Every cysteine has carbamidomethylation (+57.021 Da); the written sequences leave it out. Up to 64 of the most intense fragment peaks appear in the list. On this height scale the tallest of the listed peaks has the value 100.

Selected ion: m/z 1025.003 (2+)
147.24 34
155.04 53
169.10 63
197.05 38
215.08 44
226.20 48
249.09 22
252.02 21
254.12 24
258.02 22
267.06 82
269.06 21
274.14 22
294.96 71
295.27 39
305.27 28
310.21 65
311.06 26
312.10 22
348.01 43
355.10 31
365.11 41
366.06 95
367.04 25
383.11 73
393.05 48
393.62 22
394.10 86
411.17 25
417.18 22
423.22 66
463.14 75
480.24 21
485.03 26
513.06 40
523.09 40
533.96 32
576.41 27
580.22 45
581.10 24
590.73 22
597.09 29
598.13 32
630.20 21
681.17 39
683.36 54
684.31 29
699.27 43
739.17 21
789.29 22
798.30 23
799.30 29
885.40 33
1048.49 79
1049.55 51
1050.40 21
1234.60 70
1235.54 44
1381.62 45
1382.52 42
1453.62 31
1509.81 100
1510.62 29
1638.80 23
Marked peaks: -
Sequence: no peptide assigned

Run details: The proteins underwent trypsin digestion. Fragmentation mode: HCD. MS2 resolution: low (0.5 m/z tolerance).